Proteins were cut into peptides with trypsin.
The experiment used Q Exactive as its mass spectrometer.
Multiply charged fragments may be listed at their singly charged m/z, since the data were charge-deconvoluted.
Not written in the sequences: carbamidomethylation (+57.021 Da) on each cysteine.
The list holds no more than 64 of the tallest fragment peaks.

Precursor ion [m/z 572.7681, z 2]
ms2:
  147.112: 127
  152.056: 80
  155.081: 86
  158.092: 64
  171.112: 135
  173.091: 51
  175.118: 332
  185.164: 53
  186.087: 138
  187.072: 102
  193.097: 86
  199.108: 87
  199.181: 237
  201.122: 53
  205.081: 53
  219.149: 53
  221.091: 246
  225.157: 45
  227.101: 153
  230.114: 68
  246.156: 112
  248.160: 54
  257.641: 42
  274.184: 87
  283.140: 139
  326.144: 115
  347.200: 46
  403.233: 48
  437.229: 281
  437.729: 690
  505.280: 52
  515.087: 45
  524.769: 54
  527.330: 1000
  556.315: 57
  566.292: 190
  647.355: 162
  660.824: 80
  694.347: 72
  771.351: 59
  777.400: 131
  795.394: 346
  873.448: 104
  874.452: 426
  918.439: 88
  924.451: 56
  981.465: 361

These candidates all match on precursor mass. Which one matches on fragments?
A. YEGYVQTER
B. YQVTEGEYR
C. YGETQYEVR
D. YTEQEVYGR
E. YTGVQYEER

C, sequence YGETQYEVR. b and y ions matched to peaks: 3 for A, 2 for B, 9 for C, 2 for D and 2 for E.

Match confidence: 99%
Explained peaks:
- 158.092: y1-NH3
- 175.118: y1
- 193.097: a2
- 221.091: b2
- 274.184: y2
- 403.233: y3
- 566.292: y4
- 694.347: y5
- 777.400: y6-H2O
- 795.394: y6
- 924.451: y7
- 981.465: y8